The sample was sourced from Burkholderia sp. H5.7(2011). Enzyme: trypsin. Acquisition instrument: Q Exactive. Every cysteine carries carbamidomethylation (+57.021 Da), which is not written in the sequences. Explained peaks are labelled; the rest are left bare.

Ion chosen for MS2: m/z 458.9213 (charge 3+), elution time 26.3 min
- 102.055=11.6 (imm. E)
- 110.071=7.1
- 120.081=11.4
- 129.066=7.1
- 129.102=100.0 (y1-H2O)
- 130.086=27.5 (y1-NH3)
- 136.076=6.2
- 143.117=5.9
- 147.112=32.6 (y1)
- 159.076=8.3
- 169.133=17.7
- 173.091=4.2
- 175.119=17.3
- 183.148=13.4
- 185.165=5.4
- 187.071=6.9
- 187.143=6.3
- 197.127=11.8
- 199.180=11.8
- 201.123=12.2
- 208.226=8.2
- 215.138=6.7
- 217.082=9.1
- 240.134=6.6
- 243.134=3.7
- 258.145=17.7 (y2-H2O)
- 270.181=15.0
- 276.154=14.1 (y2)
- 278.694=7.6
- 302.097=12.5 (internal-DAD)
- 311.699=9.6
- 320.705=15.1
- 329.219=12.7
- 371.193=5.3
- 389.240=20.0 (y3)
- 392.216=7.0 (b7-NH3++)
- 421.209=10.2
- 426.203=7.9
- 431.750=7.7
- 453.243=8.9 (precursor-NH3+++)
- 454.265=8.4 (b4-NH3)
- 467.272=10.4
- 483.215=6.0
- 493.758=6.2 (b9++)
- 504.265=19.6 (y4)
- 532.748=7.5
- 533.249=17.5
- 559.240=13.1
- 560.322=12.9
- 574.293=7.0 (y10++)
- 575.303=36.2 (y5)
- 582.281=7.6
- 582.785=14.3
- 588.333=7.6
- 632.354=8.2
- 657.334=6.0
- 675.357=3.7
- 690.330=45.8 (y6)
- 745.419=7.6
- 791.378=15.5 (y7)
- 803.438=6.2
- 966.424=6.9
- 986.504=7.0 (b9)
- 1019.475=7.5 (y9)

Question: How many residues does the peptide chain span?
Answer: 12 amino acid residues.

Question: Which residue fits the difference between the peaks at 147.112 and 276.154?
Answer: The observed gap, 129.042, agrees with the residue mass of glutamate (E), 129.043.

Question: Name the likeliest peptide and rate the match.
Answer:
* KVKDLTDADLEK, 99%

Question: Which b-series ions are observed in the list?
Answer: b9.